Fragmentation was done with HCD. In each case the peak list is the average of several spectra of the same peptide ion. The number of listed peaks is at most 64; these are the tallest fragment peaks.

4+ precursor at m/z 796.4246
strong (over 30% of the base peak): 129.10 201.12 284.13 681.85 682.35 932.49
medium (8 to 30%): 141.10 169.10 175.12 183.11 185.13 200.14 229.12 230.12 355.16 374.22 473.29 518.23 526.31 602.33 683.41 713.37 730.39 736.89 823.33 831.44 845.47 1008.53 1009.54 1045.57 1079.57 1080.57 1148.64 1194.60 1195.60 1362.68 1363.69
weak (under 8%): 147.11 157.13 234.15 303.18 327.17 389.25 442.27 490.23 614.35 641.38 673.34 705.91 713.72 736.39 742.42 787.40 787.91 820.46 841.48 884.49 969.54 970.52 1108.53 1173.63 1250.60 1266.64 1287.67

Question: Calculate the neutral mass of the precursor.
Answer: M = (m/z − 1.00728) × 4 = 3181.669 Da.

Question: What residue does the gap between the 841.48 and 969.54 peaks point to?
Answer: Gap: 128.06 | Match: glutamine (Q) | Residue mass: 128.06

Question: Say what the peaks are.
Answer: 175.12 y1; 303.18 y2; 374.22 y3; 473.29 y4; 602.33 y5; 730.39 y6; 831.44 y7; 932.49 y8; 1045.57 y9; 1173.63 y10; 1287.67 y11; 200.14 b2; 614.35 b6; 742.42 b7; 841.48 b8; 969.54 b9; 641.38 b12 2+; 705.91 b13 2+; 820.46 b15 2+; 884.49 b16 2+; 183.11 b2-NH3; 442.27 int. KLAE

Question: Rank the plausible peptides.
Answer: AKTAELQVQKLAETQQQNQLTTQEVAQR
Match confidence: confident

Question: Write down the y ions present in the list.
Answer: y1, y2, y3, y4, y5, y6, y7, y8, y9, y10 and y11.

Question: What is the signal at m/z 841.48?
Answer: The peak at m/z 841.48 is the ion b8, which here means the first 8 residues (AKTAELQV), charge 1+.

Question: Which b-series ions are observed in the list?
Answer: b2, b6, b7, b8, b9, b12, b13, b15 and b16.